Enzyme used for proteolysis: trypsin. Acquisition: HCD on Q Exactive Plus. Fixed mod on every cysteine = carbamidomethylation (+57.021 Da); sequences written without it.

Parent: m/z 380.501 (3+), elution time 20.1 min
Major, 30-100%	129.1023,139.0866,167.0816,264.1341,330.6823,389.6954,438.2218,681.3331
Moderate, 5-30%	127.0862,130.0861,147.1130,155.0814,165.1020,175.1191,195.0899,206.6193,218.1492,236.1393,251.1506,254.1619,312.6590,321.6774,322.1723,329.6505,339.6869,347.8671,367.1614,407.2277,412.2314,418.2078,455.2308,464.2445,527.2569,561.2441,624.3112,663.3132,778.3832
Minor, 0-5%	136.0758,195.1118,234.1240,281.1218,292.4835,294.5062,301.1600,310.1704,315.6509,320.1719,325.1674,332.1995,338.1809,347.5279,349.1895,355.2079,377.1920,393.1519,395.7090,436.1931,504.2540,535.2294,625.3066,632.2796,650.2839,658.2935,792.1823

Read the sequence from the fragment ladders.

For precursor m/z 380.501 and charge 3+: neutral mass 1138.481 Da.

The y-ion series, read from the C-terminus, with a start of 19.018 (water plus a proton):
y1 147.1130: +128.0952 = K
y2 218.1492: +71.0362 = A
y3 355.2079: +137.0587 = H
y4 412.2314: +57.0235 = G
y5 527.2569: +115.0255 = D
y6 624.3112: +97.0543 = P
y7 681.3331: +57.0219 = G
y8 778.3832: +97.0501 = P
Remaining mass between the last y ion and MH+: 361.11 = a gap of unknown composition

Partial sequence: [gap 361.11]PGPDGHAK.

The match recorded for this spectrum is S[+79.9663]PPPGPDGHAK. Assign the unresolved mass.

S[+79.9663]PP weighs 361.104, for the gap of 361.11.
The peptide's calculated mass is 1138.481 Da.

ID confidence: near certain
Fragment matches: int. PG-CO 127.0862, y1-H2O 129.1023, y1-NH3 130.0861, y1 147.1130, int. PG 155.0814, b2-H3PO4 167.0816, int. GH 195.0899, int. PP 195.1118, y4(2+) 206.6193, y2 218.1492, y5(2+) 264.1341, y9(3+) 292.4835, y6(2+) 312.6590, y3-NH3 338.1809, int. PPPG 349.1895, y3 355.2079, int. PGPD 367.1614, y8(2+) 389.6954, y4 412.2314, b5-H3PO4 418.2078, y9(2+) 438.2218, y5 527.2569, int. PGPDGH 561.2441, y6 624.3112, y7 681.3331, y8 778.3832